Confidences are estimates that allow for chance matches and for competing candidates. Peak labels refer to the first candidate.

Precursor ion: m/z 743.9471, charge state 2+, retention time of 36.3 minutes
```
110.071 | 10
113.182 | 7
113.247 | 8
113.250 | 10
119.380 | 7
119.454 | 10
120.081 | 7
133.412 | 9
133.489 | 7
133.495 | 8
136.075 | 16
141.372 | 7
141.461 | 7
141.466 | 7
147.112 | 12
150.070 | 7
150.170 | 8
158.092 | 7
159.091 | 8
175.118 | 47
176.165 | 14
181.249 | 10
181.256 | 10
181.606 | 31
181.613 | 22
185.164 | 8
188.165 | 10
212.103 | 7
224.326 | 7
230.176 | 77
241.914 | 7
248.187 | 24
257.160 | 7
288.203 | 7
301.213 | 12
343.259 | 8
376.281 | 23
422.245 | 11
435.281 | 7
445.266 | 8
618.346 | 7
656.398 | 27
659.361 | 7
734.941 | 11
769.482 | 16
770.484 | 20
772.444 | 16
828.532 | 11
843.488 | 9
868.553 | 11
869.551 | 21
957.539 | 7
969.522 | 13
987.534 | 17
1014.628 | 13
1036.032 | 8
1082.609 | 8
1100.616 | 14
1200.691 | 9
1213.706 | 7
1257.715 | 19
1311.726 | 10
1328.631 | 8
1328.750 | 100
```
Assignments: 158.092 is y1-NH3, 175.118 is y1, 257.160 is y2-NH3, 445.266 is a3, 659.361 is b5, 734.941 is prec-H2O(2+), 772.444 is b6, 828.532 is y8, 843.488 is b7, 969.522 is b9-H2O, 987.534 is b9, 1014.628 is y10, 1082.609 is b10-H2O, 1100.616 is b10, 1200.691 is y12, 1213.706 is b11
Matches: {"[+229.1629]-GGESVLAGSIIVR": "99%"}
Molecular formula: C62[13C]4H116N17[15N]O20
Precursor error: +5.3 ppm
Explained intensity: 22%
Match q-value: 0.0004
Protein match: Large ribosomal subunit protein bL27 (rpmA, P0A7M0)
Location: 27-39
Observed mass: 1485.880 Da
Stretches of unproven order: G2-E3, S4-V5, G8-S9

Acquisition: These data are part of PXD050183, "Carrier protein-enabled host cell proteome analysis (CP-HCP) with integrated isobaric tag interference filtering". Organism: Escherichia coli. The protease here was trypsin. Instrument used: Orbitrap Fusion. Fragmentation used: HCD.